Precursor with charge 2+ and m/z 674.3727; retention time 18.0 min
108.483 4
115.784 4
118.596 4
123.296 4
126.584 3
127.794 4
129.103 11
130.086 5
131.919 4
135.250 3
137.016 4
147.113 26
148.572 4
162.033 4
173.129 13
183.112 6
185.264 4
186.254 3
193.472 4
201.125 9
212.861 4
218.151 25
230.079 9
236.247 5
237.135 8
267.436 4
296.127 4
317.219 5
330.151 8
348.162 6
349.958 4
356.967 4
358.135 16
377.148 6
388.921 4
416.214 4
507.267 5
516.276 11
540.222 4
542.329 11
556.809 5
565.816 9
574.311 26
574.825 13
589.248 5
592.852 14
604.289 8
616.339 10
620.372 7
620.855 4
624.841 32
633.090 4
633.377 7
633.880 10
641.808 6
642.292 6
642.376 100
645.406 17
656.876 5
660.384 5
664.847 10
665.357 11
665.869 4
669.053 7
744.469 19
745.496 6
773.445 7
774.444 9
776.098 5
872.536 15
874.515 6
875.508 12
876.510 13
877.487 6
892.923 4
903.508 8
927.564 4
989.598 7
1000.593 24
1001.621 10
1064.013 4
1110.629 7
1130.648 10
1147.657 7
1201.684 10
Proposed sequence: VTM[+15.9949]QQVARTVAK
P(correct): 0.99
Backbone bonds with an ion: 9 of 11
Protein's organism: Homo sapiens
Observed mass: 1346.731 Da
Residues whose order the peaks leave open: A7-T9
Matched peaks: p-CH4SO^2 (642.376), y11^2 (624.841), y10^2 (574.311), y1 (147.113), y2 (218.151), y9 (1000.593), y7 (744.469), y6 (645.406), y8 (872.536), a2 (173.129), y1-H2O (129.103), b9^2 (516.276), b2 (201.125), b3-H2O (330.151), b2-H2O (183.112), b3 (348.162), int(TM[+15.9949]Q) (377.148), b9-H2O^2 (507.267), y1-NH3 (130.086), y3 (317.219), p-NH3^2 (665.869)

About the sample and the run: Source species: Homo sapiens. Protein cleavage by trypsin. Acquired with HCD fragmentation.